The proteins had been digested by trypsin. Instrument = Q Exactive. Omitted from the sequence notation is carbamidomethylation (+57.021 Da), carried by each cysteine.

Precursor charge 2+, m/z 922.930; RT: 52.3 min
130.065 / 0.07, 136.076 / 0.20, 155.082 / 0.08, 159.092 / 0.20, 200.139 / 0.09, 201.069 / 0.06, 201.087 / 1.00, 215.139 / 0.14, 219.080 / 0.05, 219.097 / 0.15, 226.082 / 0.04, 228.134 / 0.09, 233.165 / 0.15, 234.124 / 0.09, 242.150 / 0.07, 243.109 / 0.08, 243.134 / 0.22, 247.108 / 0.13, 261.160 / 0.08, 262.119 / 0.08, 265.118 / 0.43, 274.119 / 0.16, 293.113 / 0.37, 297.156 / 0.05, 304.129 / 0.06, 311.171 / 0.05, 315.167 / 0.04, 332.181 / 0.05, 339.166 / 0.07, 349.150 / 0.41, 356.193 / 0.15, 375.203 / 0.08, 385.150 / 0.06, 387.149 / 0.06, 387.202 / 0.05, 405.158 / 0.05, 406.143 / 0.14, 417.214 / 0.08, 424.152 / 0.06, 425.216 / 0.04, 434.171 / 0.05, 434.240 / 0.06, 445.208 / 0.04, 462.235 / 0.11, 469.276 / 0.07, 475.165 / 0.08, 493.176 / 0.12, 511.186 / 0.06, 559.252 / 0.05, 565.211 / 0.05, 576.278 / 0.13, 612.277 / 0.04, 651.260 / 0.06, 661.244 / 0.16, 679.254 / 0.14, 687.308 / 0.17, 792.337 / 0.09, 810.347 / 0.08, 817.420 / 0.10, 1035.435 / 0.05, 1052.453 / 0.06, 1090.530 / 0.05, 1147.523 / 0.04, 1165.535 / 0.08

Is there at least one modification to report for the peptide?
No, there is none to report.

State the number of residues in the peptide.
Residues: 15.

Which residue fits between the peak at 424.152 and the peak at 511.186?
gap=87.034; residue=serine (S); residue mass=87.032

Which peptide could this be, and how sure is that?
EYMSWLQNISNFIEA (prob. 99%)

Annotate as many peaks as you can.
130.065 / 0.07 ?, 136.076 / 0.20 immonium Y, 155.082 / 0.08 ?, 159.092 / 0.20 immonium W, 200.139 / 0.09 internal NI-CO, 201.069 / 0.06 internal MS-H2O, 201.087 / 1.00 y2-H2O, 215.139 / 0.14 internal IE-CO, 219.080 / 0.05 internal MS, 219.097 / 0.15 y2, 226.082 / 0.04 ?, 228.134 / 0.09 internal NI, 233.165 / 0.15 internal FI-CO, 234.124 / 0.09 internal NF-CO, 242.150 / 0.07 internal LQ, 243.109 / 0.08 internal QN, 243.134 / 0.22 internal IE, 247.108 / 0.13 ?, 261.160 / 0.08 internal FI, 262.119 / 0.08 internal NF, 265.118 / 0.43 a2, 274.119 / 0.16 internal SW, 293.113 / 0.37 b2, 297.156 / 0.05 internal NIS-H2O, 304.129 / 0.06 ?, 311.171 / 0.05 ?, 315.167 / 0.04 internal NIS, 332.181 / 0.05 y3, 339.166 / 0.07 ?, 349.150 / 0.41 internal SNF, 356.193 / 0.15 internal LQN, 375.203 / 0.08 internal NFI, 385.150 / 0.06 ?, 387.149 / 0.06 internal MSW-H2O, 387.202 / 0.05 internal SWL, 405.158 / 0.05 internal MSW, 406.143 / 0.14 b3-H2O, 417.214 / 0.08 ?, 424.152 / 0.06 b3, 425.216 / 0.04 ?, 434.171 / 0.05 ?, 434.240 / 0.06 ?, 445.208 / 0.04 ?, 462.235 / 0.11 internal ISNF, 469.276 / 0.07 internal LQNI, 475.165 / 0.08 ?, 493.176 / 0.12 b4-H2O, 511.186 / 0.06 b4, 559.252 / 0.05 ?, 565.211 / 0.05 ?, 576.278 / 0.13 ?, 612.277 / 0.04 ?, 651.260 / 0.06 ?, 661.244 / 0.16 ?, 679.254 / 0.14 b5-H2O, 687.308 / 0.17 ?, 792.337 / 0.09 b6-H2O, 810.347 / 0.08 b6, 817.420 / 0.10 ?, 1035.435 / 0.05 ?, 1052.453 / 0.06 b8, 1090.530 / 0.05 ?, 1147.523 / 0.04 b9-H2O, 1165.535 / 0.08 b9